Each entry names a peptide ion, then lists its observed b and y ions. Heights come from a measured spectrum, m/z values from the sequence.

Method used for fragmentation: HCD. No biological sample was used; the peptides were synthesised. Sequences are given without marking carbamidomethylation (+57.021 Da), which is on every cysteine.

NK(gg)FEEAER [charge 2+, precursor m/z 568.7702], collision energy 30
[1022.490, 30] "y7"
[962.421, 10] "b7"
[780.352, 999] "y6"
[762.342, 30] "b5"
[633.284, 320] "y5"
[511.749, 270] "y7(2+)"
[504.241, 210] "y4"
[375.199, 120] "y3"
[357.188, 290] "b2"
[304.162, 40] "y2"
[175.119, 90] "y1"

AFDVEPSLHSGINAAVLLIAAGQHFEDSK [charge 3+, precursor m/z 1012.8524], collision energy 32
[1897.018, 40] "y18"
[1834.970, 40] "b18"
[1721.886, 80] "b17"
[1608.802, 160] "b16"
[1527.817, 80] "y14"
[1509.733, 150] "b15"
[1428.748, 240] "y13"
[1402.206, 60] "b27(2+)"
[1367.659, 40] "b13"
[1315.664, 360] "y12"
[1302.674, 40] "y25(2+)"
[1253.616, 80] "b12"
[1238.153, 260] "y24(2+)"
[1202.580, 749] "y11"
[1189.627, 60] "y23(2+)"
[1089.496, 999] "y10"
[1021.039, 60] "y20(2+)"
[1018.459, 709] "y9"
[996.479, 90] "b9"
[974.531, 40] "b19(2+)"
[947.422, 639] "y8"
[917.989, 60] "b18(2+)"
[890.400, 100] "y7"
[861.446, 260] "b17(2+)"
[859.420, 50] "b8"
[804.904, 500] "b16(2+)"
[762.342, 300] "y6"
[755.370, 789] "b15(2+)"
[719.852, 420] "b14(2+)"
[714.878, 80] "y13(2+)"
[684.333, 100] "b13(2+)"
[658.336, 90] "y12(2+)"
[625.283, 200] "y5"
[601.794, 110] "y11(2+)"
[562.251, 310] "b5"
[545.252, 110] "y10(2+)"
[509.733, 80] "y9(2+)"
[478.214, 90] "y4"
[474.215, 30] "y8(2+)"
[433.208, 230] "b4"
[349.172, 100] "y3"
[334.140, 589] "b3"
[234.145, 330] "y2"
[219.113, 140] "b2"
[147.113, 90] "y1"

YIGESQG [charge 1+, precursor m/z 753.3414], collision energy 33
[477.194, 274] "y5"
[463.219, 274] "b4"
[334.176, 886] "b3"
[291.130, 854] "y3"
[277.155, 999] "b2"
[204.098, 500] "y2"

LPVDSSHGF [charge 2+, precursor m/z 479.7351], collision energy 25
[845.379, 140] "y8"
[748.326, 230] "y7"
[736.362, 20] "b7"
[649.258, 190] "y6"
[534.231, 40] "y5"
[425.239, 10] "b4"
[423.193, 999] "y8(2+)"
[397.196, 70] "b8(2+)"
[374.667, 20] "y7(2+)"
[368.685, 30] "b7(2+)"
[360.167, 20] "y3"
[310.213, 20] "b3"
[223.108, 30] "y2"
[211.144, 90] "b2"
[166.086, 240] "y1"

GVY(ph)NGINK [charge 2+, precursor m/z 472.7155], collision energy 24
[798.318, 20] "b7"
[788.334, 999] "y6"
[684.275, 10] "b6"
[571.191, 50] "b5"
[545.304, 180] "y5"
[514.170, 40] "b4"
[444.205, 150] "y7(2+)"
[431.261, 190] "y4"
[400.127, 210] "b3"
[374.240, 20] "y3"
[261.156, 240] "y2"
[157.097, 460] "b2"
[147.113, 160] "y1"

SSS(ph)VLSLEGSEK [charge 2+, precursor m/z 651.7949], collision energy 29
[1128.518, 70] "y10"
[961.520, 130] "y9"
[862.452, 759] "y8"
[749.368, 999] "y7"
[662.336, 220] "y6"
[549.251, 200] "y5"
[441.138, 20] "b4"
[431.729, 80] "y8(2+)"
[420.209, 160] "y4"
[363.187, 30] "y3"
[342.070, 50] "b3"
[276.155, 30] "y2"
[175.071, 100] "b2"
[147.113, 80] "y1"

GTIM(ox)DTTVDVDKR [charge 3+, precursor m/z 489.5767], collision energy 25
[1048.527, 50] "y9"
[933.500, 30] "y8"
[832.452, 50] "y7"
[731.405, 70] "y6"
[654.827, 579] "y11(2+)"
[632.336, 240] "y5"
[598.285, 999] "y10(2+)"
[524.767, 310] "y9(2+)"
[517.309, 60] "y4"
[467.254, 90] "y8(2+)"
[418.241, 60] "y3"
[416.730, 30] "y7(2+)"
[366.206, 60] "y6(2+)"
[316.672, 60] "y5(2+)"
[303.214, 170] "y2"
[272.160, 30] "b3"
[259.158, 70] "y4(2+)"
[175.119, 30] "y1"
[159.076, 140] "b2"
[152.111, 40] "y2(2+)"

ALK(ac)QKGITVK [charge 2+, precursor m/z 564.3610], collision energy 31
[981.609, 140] "b9"
[943.594, 509] "y8"
[882.541, 190] "b8"
[781.493, 160] "b7"
[773.488, 500] "y7"
[668.409, 90] "b6"
[645.429, 320] "y6"
[611.388, 20] "b5"
[528.842, 460] "y9(2+)"
[517.334, 310] "y5"
[483.293, 70] "b4"
[472.300, 999] "y8(2+)"
[460.313, 20] "y4"
[441.774, 60] "b8(2+)"
[355.234, 410] "b3"
[347.229, 210] "y3"
[246.181, 190] "y2"
[185.128, 160] "b2"
[147.113, 500] "y1"

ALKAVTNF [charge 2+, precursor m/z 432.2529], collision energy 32
[679.377, 260] "y6"
[584.377, 170] "b6"
[483.329, 320] "b5"
[384.261, 410] "b4"
[313.223, 110] "b3"
[280.129, 90] "y2"
[185.128, 230] "b2"
[166.086, 999] "y1"

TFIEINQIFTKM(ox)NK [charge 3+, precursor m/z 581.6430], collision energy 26
[1139.588, 20] "y9"
[1025.545, 10] "y8"
[897.486, 30] "y7"
[821.437, 50] "y13(2+)"
[784.402, 80] "y6"
[747.903, 999] "y12(2+)"
[691.361, 430] "y11(2+)"
[637.334, 30] "y5"
[626.840, 200] "y10(2+)"
[570.298, 80] "y9(2+)"
[536.286, 10] "y4"
[491.250, 20] "b4"
[408.191, 10] "y3"
[362.207, 30] "b3"
[261.156, 20] "y2"
[249.123, 280] "b2"
[147.113, 10] "y1"

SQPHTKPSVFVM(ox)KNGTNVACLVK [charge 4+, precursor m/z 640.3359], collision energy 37
[1350.687, 60] "y12"
[1208.642, 30] "b11"
[1203.651, 130] "y11"
[1075.556, 360] "y10"
[1055.063, 20] "y19(2+)"
[962.505, 200] "b9"
[961.514, 340] "y9"
[940.492, 110] "y17(2+)"
[904.492, 130] "y8"
[891.966, 30] "y16(2+)"
[878.446, 40] "b16(2+)"
[863.437, 30] "b8"
[848.450, 20] "y15(2+)"
[827.922, 60] "b15(2+)"
[803.444, 220] "y7"
[799.411, 60] "b14(2+)"
[798.915, 90] "y14(2+)"
[781.749, 20] "y21(3+)"
[776.405, 20] "b7"
[749.398, 50] "y20(3+)"
[725.381, 100] "y13(2+)"
[689.401, 190] "y6"
[679.352, 90] "b6"
[678.342, 30] "b12(2+)"
[675.847, 150] "y12(2+)"
[627.330, 40] "y17(3+)"
[604.825, 20] "b11(2+)"
[602.329, 100] "y11(2+)"
[590.333, 539] "y5"
[555.291, 60] "b10(2+)"
[552.284, 50] "b15(3+)"
[551.257, 50] "b5"
[538.282, 20] "y10(2+)"
[519.296, 290] "y4"
[481.756, 20] "b9(2+)"
[450.210, 60] "b4"
[432.222, 50] "b8(2+)"
[402.226, 20] "y7(2+)"
[359.265, 150] "y3"
[345.204, 20] "y6(2+)"
[246.181, 320] "y2"
[216.098, 999] "b2"
[147.113, 390] "y1"

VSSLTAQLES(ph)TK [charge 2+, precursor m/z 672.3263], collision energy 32
[1244.577, 170] "y11"
[1157.545, 130] "y10"
[1070.513, 100] "y9"
[957.429, 999] "y8"
[856.381, 450] "y7"
[687.367, 180] "b7"
[657.286, 240] "y5"
[559.309, 490] "b6"
[544.201, 90] "y4"
[415.159, 210] "y3"
[274.140, 190] "b3"
[248.160, 160] "y2"
[187.108, 440] "b2"
[147.113, 370] "y1"